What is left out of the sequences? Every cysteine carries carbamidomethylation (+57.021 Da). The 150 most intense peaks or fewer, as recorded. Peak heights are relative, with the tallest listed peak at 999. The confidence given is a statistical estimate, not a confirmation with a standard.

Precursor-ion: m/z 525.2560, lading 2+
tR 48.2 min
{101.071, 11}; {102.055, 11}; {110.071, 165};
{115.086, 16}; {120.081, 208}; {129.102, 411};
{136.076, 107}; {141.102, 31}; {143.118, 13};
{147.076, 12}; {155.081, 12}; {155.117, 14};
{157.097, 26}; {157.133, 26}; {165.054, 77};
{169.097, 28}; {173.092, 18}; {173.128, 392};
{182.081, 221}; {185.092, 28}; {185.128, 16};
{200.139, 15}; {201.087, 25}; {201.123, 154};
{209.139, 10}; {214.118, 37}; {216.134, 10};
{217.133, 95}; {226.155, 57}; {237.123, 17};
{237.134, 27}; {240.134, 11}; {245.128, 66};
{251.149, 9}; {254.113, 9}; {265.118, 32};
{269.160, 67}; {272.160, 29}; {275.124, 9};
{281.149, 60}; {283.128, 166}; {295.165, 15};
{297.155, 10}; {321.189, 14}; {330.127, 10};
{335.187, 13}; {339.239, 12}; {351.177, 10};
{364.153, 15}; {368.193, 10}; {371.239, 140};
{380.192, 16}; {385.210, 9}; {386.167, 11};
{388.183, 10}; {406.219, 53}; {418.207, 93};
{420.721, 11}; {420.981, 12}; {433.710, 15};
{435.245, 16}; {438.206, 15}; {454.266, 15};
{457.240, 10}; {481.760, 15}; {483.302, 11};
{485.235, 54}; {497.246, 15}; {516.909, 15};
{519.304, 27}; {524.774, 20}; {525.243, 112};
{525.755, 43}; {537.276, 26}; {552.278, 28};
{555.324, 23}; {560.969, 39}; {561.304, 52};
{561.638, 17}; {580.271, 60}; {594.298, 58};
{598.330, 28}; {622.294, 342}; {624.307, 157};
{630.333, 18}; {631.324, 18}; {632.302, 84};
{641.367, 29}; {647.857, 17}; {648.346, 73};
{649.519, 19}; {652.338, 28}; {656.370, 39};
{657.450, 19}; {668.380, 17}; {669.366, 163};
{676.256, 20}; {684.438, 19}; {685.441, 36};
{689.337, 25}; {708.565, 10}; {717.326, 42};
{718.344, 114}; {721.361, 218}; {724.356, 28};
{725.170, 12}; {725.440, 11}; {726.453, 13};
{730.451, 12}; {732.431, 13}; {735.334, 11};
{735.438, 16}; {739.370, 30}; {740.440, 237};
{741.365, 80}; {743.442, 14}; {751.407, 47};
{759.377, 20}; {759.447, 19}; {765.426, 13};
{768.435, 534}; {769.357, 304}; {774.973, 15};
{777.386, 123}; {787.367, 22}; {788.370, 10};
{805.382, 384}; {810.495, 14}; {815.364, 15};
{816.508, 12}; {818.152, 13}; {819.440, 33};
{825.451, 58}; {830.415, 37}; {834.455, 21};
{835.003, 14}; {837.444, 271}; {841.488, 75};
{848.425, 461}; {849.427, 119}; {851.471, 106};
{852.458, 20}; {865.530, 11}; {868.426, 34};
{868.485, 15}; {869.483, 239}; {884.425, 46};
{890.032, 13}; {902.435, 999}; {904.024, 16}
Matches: {"FPSSNVHVY": "near certain"}
Mass error: -0.3 ppm
Matched intensity: 35%
Source protein: DnaJ homolog subfamily B member 12 (DNAJB12, Q9NXW2)
Protein positions: 212-220
Measured neutral mass: 1048.497 Da
Order taken from the database: N5-V6
Interpreted peaks: 182.081 [y1], 281.149 [y2], 418.207 [y3], 631.324 [y5], 718.344 [y6], 805.382 [y7], 902.435 [y8], 245.128 [b2], 632.302 [b6], 769.357 [b7], 868.426 [b8], 787.367 [y7-H2O], 884.425 [y8-H2O], 217.133 [a2], 741.365 [a7], 351.177 [NVH internal], 386.167 [PSSN internal], 388.183 [SSNV internal], 438.206 [SNVH internal], 485.235 [PSSNV internal], 622.294 [PSSNVH internal], 110.071 [imm(H)], 120.081 [imm(F)], 136.076 [imm(Y)], 788.370 [y7-H2O 13C]
Apparently also in the isolation window: NVIRDAVTY (2+), giving 214.118 [b2], 283.128 [y2], 483.302 [b4], 598.330 [b5], 669.366 [b6], 724.356 [y6], 768.435 [b7], 837.444 [y7], 869.483 [b8]

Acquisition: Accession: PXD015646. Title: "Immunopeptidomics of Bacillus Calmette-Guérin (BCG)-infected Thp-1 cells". Experimental condition: organism: Homo sapiens infected with Mycobacterium bovis BCG; strain: THP-1; material: macrophage-like cells (PMA-differentiated); treatment: infection with BCG-GFP; extract: HLA class I-bound peptides (W6/32 immunoprecipitation); fraction: pooled even HPLC fractions. The analysis was done without digesting the sample with a protease. The spectra were recorded on Orbitrap Fusion Lumos.